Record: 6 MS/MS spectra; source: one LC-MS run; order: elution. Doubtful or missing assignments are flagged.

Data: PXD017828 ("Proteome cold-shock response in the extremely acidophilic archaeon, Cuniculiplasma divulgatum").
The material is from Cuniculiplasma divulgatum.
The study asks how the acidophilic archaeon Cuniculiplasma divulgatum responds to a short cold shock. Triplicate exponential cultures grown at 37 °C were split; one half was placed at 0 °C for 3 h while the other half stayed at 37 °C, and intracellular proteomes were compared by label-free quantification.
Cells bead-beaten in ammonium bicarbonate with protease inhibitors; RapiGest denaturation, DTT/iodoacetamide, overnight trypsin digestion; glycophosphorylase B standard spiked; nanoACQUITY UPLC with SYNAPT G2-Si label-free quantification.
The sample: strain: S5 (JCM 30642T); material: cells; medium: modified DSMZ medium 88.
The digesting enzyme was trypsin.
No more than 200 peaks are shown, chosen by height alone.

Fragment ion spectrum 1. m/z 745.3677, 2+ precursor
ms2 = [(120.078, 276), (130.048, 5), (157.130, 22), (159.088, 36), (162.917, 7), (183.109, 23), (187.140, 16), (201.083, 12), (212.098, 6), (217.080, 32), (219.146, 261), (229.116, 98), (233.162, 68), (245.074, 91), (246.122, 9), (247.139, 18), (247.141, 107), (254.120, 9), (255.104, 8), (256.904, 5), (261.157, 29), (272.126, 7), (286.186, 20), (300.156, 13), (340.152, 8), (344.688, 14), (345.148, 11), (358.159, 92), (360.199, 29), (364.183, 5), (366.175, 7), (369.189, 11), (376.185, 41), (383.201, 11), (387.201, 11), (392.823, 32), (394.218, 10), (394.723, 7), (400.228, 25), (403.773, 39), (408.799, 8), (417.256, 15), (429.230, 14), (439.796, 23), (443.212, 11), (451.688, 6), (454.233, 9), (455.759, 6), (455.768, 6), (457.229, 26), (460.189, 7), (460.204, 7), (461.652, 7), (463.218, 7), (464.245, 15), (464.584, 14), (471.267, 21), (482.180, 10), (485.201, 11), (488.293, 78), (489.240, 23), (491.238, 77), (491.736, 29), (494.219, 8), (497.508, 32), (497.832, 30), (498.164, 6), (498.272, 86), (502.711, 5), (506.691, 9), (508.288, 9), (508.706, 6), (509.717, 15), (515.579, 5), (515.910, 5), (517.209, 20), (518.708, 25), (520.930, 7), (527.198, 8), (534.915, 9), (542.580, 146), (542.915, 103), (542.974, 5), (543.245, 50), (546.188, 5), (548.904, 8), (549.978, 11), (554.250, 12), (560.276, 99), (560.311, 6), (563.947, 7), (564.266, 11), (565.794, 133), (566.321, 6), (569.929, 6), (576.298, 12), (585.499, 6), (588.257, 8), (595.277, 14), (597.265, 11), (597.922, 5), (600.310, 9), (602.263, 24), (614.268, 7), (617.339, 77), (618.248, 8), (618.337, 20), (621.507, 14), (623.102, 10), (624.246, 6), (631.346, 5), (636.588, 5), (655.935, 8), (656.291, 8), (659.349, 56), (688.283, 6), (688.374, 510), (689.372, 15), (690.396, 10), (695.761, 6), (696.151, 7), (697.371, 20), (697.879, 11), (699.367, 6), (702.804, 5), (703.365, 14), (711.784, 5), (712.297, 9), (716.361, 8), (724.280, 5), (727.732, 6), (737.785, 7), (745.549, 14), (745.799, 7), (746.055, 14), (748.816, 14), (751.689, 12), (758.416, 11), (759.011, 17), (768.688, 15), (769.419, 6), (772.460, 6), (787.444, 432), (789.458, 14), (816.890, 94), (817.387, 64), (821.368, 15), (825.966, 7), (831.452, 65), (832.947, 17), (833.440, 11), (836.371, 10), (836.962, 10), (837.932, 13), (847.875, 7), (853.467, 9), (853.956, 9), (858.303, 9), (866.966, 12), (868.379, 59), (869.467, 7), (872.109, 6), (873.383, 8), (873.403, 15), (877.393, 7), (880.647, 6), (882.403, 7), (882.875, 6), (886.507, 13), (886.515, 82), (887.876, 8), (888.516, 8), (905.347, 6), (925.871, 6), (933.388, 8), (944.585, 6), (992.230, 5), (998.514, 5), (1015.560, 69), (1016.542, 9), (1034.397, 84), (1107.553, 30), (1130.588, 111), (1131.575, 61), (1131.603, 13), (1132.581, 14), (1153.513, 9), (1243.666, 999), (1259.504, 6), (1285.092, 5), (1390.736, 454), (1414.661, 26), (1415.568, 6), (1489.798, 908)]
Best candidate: unknown
Observed mass: 1488.721 Da
Several fragments fit a peptide of similar m/z: VFLDEVVAEANRK [z=2] - 417.256 (y(3)) | 488.293 (y(4)) | 617.339 (y(5)) | 688.374 (y(6)) | 703.365 (b(6)) | 787.444 (y(7)) | 886.507 (y(8)) | 1130.588 (y(10)) | 1243.666 (y(11)) | 1390.736 (y(12))

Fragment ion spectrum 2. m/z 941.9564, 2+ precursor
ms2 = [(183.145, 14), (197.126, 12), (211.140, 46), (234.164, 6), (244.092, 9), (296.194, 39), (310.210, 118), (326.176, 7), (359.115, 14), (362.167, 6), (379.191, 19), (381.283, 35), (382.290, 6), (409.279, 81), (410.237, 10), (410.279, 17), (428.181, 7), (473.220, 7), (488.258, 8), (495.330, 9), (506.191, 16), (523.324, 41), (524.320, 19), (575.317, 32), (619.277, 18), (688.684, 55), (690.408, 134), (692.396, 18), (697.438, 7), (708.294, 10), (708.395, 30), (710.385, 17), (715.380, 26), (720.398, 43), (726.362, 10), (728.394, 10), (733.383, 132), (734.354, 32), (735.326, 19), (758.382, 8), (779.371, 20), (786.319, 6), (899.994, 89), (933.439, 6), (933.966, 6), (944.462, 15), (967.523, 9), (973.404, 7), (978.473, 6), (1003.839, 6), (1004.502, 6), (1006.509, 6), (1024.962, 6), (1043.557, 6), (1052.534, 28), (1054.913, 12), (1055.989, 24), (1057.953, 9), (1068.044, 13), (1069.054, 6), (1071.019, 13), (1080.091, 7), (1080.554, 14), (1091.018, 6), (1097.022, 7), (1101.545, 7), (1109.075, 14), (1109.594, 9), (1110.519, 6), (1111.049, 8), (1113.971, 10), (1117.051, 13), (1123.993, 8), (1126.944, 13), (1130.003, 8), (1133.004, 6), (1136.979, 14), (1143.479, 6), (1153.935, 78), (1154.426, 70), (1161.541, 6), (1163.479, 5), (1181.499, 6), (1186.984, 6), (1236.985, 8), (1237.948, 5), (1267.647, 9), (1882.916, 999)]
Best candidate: no reliable match
Observed mass: 1881.898 Da

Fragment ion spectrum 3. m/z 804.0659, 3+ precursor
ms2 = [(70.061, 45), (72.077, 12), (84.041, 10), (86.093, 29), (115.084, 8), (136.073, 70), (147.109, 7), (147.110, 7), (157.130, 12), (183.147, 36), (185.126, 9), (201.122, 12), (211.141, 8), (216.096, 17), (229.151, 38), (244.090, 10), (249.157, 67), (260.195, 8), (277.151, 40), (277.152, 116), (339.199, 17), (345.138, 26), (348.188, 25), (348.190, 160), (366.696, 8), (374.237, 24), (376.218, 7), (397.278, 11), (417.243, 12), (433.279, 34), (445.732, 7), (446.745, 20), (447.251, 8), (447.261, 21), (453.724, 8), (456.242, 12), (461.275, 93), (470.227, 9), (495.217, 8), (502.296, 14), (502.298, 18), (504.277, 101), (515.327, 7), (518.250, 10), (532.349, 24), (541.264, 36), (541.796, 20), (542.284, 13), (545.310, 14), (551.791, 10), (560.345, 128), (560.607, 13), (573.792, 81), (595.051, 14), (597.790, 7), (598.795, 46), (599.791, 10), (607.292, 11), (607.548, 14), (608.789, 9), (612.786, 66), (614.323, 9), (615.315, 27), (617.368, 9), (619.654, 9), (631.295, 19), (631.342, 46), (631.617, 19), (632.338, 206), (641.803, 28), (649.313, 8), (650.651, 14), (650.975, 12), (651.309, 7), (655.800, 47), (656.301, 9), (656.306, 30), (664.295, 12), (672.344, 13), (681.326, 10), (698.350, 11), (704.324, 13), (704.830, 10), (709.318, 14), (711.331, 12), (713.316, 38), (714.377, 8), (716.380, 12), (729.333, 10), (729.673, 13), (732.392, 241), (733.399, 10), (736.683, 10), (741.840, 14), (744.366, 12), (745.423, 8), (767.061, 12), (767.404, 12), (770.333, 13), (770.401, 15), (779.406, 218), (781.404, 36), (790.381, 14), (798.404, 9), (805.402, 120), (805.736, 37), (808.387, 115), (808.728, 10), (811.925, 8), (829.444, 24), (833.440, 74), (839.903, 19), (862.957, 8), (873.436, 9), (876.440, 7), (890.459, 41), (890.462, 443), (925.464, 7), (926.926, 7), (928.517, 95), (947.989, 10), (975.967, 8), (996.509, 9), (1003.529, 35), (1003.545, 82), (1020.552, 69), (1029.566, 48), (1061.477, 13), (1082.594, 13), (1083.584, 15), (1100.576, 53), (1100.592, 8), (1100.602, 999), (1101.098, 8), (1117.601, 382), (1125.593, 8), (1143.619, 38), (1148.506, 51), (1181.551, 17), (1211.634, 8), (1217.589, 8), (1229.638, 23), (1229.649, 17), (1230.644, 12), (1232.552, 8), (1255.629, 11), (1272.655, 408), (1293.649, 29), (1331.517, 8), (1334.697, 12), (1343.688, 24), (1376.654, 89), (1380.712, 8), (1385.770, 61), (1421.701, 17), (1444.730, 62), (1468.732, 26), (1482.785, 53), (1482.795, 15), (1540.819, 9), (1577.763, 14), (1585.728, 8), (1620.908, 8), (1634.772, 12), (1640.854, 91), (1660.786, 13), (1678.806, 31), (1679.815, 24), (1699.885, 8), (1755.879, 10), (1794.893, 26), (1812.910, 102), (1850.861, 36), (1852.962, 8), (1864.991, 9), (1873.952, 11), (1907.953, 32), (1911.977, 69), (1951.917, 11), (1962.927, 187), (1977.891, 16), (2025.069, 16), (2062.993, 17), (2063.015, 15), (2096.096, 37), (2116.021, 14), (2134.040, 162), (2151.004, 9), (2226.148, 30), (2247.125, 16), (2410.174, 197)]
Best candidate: no confident match
Observed mass: 2409.176 Da

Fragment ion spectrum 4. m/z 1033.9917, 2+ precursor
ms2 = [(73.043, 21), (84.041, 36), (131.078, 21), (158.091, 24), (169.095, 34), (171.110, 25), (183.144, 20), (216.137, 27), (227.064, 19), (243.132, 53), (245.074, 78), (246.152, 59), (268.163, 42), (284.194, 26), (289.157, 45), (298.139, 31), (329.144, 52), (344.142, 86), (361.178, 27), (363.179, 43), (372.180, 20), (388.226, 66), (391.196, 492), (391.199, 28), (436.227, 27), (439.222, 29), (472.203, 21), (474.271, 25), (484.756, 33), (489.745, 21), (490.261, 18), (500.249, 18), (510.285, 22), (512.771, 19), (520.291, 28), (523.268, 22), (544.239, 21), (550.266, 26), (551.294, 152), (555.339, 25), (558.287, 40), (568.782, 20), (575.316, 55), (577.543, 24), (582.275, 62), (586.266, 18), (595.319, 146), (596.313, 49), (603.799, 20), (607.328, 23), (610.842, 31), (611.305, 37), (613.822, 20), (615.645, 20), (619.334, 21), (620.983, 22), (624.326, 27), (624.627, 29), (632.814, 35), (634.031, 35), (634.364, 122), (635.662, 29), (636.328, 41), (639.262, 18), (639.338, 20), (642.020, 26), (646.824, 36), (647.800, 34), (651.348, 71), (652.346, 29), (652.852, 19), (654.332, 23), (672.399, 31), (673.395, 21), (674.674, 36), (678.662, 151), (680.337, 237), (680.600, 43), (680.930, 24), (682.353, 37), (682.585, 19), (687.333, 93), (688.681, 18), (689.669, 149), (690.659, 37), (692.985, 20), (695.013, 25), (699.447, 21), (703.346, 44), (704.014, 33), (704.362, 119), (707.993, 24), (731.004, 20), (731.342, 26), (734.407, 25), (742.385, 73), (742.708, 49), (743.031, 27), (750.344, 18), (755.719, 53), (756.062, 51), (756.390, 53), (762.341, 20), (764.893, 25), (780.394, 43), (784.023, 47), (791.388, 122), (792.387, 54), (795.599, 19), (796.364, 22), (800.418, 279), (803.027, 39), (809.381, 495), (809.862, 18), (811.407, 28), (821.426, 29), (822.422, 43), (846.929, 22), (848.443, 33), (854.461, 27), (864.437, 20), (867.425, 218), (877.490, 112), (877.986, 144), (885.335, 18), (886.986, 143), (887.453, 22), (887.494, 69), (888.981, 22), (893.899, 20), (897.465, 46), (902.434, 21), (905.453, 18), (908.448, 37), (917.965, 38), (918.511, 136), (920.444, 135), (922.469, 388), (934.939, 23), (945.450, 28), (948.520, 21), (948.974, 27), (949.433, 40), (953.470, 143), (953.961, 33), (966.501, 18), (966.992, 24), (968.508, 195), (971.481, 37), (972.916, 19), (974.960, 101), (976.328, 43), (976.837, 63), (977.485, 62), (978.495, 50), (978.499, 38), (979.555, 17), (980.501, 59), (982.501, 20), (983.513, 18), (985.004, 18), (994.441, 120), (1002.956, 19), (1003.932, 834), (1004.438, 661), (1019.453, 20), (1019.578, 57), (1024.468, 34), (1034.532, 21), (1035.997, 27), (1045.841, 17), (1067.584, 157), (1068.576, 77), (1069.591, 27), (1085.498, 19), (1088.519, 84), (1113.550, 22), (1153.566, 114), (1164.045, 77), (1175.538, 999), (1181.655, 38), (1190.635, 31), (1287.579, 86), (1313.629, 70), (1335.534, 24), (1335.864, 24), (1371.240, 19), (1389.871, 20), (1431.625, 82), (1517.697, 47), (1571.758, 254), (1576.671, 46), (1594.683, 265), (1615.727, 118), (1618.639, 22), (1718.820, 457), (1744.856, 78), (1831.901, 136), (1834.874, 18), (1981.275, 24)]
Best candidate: unknown
Observed mass: 2065.969 Da

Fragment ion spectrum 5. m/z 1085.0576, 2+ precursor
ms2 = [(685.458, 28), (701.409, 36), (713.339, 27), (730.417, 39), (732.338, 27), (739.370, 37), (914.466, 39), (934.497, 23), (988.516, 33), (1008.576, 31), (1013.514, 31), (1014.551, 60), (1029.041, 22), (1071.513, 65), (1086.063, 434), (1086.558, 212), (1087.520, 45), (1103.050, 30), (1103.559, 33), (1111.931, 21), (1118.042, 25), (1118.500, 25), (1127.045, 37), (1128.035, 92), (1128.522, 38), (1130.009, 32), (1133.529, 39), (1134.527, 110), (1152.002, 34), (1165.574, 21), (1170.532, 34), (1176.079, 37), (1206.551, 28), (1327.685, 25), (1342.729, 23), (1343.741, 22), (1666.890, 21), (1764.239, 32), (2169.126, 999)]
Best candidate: no confident match
Observed mass: 2168.101 Da

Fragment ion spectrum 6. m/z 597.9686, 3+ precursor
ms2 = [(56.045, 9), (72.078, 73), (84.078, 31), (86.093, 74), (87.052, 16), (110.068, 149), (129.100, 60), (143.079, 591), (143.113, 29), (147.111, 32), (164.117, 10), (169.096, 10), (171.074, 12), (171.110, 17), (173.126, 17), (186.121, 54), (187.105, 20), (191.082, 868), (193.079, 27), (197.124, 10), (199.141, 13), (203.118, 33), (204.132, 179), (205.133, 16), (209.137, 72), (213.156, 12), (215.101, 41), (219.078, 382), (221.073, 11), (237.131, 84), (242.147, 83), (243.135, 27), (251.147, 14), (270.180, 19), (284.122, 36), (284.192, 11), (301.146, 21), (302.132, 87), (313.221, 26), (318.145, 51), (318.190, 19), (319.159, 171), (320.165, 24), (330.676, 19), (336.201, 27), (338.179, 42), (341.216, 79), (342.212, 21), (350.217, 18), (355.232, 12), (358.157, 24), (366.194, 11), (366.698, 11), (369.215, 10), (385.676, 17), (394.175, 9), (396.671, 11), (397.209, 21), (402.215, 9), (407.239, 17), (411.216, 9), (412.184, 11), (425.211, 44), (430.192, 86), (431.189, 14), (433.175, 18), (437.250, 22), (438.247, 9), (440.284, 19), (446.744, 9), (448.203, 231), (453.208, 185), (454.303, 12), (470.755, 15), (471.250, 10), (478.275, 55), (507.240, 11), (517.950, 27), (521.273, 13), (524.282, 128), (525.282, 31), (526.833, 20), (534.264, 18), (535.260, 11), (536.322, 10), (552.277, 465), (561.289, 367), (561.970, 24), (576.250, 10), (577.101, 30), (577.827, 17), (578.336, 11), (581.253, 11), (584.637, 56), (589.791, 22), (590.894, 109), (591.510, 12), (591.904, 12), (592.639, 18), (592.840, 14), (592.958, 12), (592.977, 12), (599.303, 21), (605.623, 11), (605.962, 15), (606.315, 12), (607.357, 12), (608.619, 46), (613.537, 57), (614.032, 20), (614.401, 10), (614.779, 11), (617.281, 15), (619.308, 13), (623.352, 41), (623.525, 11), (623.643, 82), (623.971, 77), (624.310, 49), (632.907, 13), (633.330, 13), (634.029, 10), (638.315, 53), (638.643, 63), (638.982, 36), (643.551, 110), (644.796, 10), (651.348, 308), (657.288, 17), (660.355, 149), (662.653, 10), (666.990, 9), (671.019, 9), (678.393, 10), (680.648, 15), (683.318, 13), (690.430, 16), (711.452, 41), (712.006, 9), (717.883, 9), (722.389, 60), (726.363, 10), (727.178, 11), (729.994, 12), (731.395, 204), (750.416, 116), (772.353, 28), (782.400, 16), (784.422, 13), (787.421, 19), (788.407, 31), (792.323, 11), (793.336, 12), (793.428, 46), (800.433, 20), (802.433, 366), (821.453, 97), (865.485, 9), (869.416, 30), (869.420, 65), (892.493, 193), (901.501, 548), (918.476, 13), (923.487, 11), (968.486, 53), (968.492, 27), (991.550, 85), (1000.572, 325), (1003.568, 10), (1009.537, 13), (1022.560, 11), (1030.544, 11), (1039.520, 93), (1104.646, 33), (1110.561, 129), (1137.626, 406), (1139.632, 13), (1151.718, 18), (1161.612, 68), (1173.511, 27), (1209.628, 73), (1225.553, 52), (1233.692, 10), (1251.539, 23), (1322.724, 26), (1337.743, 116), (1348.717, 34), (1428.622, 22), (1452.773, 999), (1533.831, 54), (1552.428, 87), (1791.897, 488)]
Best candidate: unidentified
Observed mass: 1790.884 Da